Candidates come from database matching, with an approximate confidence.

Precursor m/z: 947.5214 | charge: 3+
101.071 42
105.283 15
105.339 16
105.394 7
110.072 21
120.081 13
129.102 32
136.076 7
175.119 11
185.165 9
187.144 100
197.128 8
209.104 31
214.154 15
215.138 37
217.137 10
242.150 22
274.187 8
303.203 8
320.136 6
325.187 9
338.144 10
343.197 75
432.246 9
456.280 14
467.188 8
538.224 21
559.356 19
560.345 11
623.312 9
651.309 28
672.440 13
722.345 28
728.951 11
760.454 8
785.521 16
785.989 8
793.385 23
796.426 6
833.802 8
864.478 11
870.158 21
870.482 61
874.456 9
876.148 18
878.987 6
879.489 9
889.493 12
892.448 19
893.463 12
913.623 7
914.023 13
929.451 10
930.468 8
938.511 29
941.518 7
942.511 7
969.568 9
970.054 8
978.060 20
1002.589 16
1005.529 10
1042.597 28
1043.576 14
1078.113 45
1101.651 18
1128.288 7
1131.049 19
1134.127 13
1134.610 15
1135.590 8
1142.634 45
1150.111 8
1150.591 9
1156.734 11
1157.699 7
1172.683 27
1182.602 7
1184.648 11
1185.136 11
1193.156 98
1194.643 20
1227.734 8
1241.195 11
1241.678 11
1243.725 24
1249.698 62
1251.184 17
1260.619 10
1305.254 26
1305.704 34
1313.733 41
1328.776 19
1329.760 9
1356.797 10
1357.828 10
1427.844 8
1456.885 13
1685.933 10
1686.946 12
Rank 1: TIQLTEAEQQEIKTANEKLLGLTLR, 0.90
Molecular formula: C123H214N34O42
Calculated monoisotopic mass: 2839.5655 Da
Precursor mass error: -8.1 ppm
Bonds covered: 16 of 24
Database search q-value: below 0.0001
Protein: Ankyrin (Amuc_0418, B2UNE4)
Species: Akkermansia muciniphila
Measured neutral mass: 2839.542 Da
Residues the ladder does not order: T1-I2, Q10-I12, A15-E17, G21-L24
Annotated peaks: 101.071 -> imm(Q), 175.119 -> y1, 187.144 -> a2, 197.128 -> b2-H2O, 214.154 -> internal-IQ-CO, 215.138 -> b2, 242.150 -> internal-IQ, 325.187 -> b3-H2O, 343.197 -> b3, 456.280 -> b4, 559.356 -> y5, 672.440 -> y6, 728.951 -> y13^2, 785.521 -> y7, 876.148 -> y23^3, 913.623 -> y8, 914.023 -> y16^2, 941.518 -> prec-H2O^3, 969.568 -> y17-NH3^2, 978.060 -> y17^2, 1042.597 -> y18^2, 1078.113 -> y19^2, 1134.127 -> y20-NH3^2, 1142.634 -> y20^2, 1184.648 -> y21-NH3^2, 1193.156 -> y21^2, 1227.734 -> y11, 1241.195 -> y22-NH3^2, 1249.698 -> y22^2, 1313.733 -> y23^2, 1328.776 -> y12, 1456.885 -> y13

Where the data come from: The sample under study is from Akkermansia muciniphila ATCC BAA-835. The sample: strain: MucT (ATCC BAA-835); material: cells; medium: basal medium; treatment: vehicle control; time: 21 h. Proteins were proteolysed with trypsin. Mass spectrometer: Orbitrap Exploris 480. Fragmentation method: HCD.